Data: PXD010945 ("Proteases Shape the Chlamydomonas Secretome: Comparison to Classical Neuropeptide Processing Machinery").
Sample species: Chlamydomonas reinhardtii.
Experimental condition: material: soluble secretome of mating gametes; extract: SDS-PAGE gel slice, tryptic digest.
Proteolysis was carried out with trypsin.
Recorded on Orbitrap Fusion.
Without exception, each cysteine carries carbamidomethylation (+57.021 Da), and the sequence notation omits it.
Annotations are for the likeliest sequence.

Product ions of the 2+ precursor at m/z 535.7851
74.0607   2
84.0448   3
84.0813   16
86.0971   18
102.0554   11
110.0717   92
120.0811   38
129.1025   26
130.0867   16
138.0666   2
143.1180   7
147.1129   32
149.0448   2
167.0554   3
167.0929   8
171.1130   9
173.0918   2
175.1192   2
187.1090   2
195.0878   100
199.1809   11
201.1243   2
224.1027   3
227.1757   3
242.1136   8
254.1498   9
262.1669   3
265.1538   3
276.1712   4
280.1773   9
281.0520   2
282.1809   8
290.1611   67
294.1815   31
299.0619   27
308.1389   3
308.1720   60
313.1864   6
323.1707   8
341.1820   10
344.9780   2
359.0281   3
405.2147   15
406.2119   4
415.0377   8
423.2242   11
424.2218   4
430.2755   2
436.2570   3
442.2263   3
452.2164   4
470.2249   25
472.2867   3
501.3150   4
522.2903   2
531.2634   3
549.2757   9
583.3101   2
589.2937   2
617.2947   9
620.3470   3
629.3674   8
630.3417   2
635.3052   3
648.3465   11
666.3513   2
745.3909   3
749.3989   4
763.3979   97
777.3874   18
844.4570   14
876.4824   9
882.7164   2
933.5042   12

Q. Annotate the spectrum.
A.
- 84.0448: immonium E-H2O
- 84.0813: immonium K-NH3
- 86.0971: immonium L/I
- 102.0554: immonium E
- 110.0717: immonium H
- 120.0811: immonium F
- 129.1025: y(1)-H2O
- 130.0867: y(1)-NH3
- 143.1180: int(GI-CO)
- 147.1129: y(1)
- 167.0929: a(2)
- 171.1130: int(GI)
- 187.1090: int(SV)
- 195.0878: b(2)
- 224.1027: int(PGS-H2O)
- 242.1136: int(PGS)
- 276.1712: y(2)-H2O
- 280.1773: a(3)
- 290.1611: b(3)-H2O
- 294.1815: y(2)
- 308.1720: b(3)
- 341.1820: int(PGSV)
- 405.2147: y(3)-H2O
- 423.2242: y(3)
- 470.2249: int(PGSVE)
- 522.2903: y(4)
- 531.2634: b(6)-H2O
- 549.2757: b(6)
- 617.2947: int(PGSVEF)
- 620.3470: a(7)
- 630.3417: b(7)-H2O
- 648.3465: b(7)
- 666.3513: y(6)
- 745.3909: y(7)-H2O
- 749.3989: a(8)
- 763.3979: y(7)
- 777.3874: b(8)
- 876.4824: y(8)
- 933.5042: y(9)

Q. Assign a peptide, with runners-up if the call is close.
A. HGIPGSVEFK
Probability correct: 99%
Next best: none found

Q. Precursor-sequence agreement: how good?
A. Theoretical m/z 535.7851; mass error 0.0 ppm.

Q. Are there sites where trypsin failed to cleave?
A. Missed sites: 0.

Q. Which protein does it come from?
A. glucose-6-phosphate 1-epimerase (Q9M6D7), residues 37 to 46 (shared; other genes: 1).